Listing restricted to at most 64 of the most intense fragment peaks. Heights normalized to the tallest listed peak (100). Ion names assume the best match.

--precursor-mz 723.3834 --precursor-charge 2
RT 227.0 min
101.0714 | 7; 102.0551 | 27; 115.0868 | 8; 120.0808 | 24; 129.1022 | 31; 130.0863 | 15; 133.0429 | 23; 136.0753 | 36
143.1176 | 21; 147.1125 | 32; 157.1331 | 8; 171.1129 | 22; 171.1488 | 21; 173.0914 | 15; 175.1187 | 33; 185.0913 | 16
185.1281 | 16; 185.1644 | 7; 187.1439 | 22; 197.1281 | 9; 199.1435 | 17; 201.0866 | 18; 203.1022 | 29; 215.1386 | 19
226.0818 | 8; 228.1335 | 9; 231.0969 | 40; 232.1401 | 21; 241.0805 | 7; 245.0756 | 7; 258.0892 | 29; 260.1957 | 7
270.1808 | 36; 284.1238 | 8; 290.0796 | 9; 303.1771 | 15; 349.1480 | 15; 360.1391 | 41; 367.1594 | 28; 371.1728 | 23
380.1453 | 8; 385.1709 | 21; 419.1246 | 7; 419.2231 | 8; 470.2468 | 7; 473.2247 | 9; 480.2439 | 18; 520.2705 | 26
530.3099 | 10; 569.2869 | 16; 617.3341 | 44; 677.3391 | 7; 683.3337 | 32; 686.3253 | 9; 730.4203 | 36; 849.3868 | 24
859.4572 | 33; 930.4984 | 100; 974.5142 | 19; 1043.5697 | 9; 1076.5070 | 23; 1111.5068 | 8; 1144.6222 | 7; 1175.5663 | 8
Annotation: a1 (102.0551); a2 (173.0914); y1 (175.1187); b2 (201.0866); y2 (232.1401); b3-H2O (284.1238); y3 (303.1771); b4-H2O (385.1709); y5 (530.3099); b6-H2O (569.2869); y6 (617.3341); y7 (730.4203); y8 (859.4572); y9 (930.4984); y11 (1144.6222)
Interpretation: EATTLAEISNLAGR (secure)
Mods: none
Chemical formula: C60H104N18O23
Theoretical neutral mass: 1444.7522 Da
Precursor error: +0.1 ppm
Residues the ladder does not order: E1-A2, T4-L5, N10-L11

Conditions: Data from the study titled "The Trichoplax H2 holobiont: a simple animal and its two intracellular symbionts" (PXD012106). Taxon: Trichoplax sp. H2. Conditions of this sample: material: whole animals. Enzyme used for proteolysis: trypsin. How were the spectra acquired? On Q Exactive, using HCD.